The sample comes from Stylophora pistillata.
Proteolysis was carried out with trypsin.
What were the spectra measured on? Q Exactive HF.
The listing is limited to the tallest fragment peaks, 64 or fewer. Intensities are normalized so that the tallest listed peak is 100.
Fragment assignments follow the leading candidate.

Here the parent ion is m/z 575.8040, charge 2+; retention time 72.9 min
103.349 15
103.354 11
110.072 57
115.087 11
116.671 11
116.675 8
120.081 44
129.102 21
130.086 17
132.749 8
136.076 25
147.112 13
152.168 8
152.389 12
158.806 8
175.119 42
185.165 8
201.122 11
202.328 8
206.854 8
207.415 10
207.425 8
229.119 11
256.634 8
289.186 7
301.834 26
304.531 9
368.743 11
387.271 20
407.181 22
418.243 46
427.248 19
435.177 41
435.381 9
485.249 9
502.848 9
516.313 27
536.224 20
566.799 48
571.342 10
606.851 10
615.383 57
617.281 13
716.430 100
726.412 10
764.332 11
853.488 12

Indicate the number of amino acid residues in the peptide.
The peptide is 9 residues long.

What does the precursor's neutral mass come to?
It is 1149.593 Da, since (m/z − 1.00728) × 2 gives that value.

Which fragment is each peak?
110.07 immonium H; 175.12 y1; 201.12 int(TV); 229.12 int(VE); 387.27 y3; 407.18 a3; 418.24 y7-H2O^2; 427.25 y7^2; 435.18 b3; 516.31 y4; 536.22 b4; 566.80 parent-H2O^2; 615.38 y5; 617.28 b5-H2O; 716.43 y6; 764.33 b6; 853.49 y7

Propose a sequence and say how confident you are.
[-17.0265]-QWHTVEVIR
ID confidence: firm, 99%
Other possibilities: -

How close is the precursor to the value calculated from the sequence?
The computed m/z is 575.8038; the error is therefore +0.3 ppm.

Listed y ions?
y1, y3, y4, y5, y6 and y7.

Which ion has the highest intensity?
m/z 716.430 represents y6, namely the last 6 residues (TVEVIR), charge 1+.

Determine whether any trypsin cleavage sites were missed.
No missed sites.